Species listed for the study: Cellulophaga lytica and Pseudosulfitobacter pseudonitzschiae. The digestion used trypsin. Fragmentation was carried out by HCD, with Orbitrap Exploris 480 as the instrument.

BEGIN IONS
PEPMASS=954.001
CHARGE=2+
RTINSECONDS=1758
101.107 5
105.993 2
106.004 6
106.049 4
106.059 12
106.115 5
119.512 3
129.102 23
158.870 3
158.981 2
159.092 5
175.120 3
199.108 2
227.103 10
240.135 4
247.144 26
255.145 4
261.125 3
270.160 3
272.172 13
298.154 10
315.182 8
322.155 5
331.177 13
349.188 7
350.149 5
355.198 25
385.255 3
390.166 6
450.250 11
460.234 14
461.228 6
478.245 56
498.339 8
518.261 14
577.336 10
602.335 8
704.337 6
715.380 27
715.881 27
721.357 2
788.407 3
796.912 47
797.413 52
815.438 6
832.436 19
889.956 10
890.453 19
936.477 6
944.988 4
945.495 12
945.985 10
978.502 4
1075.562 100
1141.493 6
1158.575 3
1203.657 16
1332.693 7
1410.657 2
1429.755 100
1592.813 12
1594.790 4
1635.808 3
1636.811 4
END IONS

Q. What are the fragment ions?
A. {"175.120": "y1 +R", "272.172": "y2 +P", "385.255": "y3 +I", "498.339": "y4 +L", "815.438": "y7 +GME", "978.502": "y8 +Y", "1075.562": "y9 +P", "1203.657": "y10 +K", "602.335": "y10 2+", "1332.693": "y11 +E", "1429.755": "y12 +P", "715.380": "y12 2+", "1592.813": "y13 +Y", "796.912": "y13 2+", "889.956": "y14 2+ +W", "315.182": "b2 +KW", "478.245": "b3 +Y", "704.337": "b5 +PE", "832.436": "b6 +K", "1635.808": "b13", "255.145": "y2-NH3", "788.407": "y13-NH3 2+", "298.154": "b2-NH3", "460.234": "b3-H2O", "101.107": "a1", "450.250": "a3", "944.988": "prec-H2O 2+", "945.495": "prec-NH3 2+", "199.108": "internal-PE-CO", "227.103": "internal-PE", "261.125": "internal-YP", "322.155": "internal-WY-CO", "350.149": "internal-WY", "355.198": "internal-PEK", "390.166": "internal-YPE", "518.261": "internal-YPEK", "159.092": "immonium W", "715.881": "y12 2+ isotope", "797.413": "y13 2+ isotope", "890.453": "y14 2+ isotope", "1636.811": "b13 isotope"}

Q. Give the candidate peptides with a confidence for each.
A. KWYPEKPYGMELIPR
How sure: very strong, 99%

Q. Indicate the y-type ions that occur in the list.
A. y1, y2, y3, y4, y7, y8, y9, y10, y11, y12, y13 and y14.

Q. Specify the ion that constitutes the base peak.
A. mz=1429.755; ion=y12; description=the last 12 residues (PEKPYGMELIPR), charge 1+

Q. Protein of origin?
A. Gliding motility-associated lipoprotein GldK (Celly_0759, F0RCB4, Cellulophaga lytica), residues 28 to 42.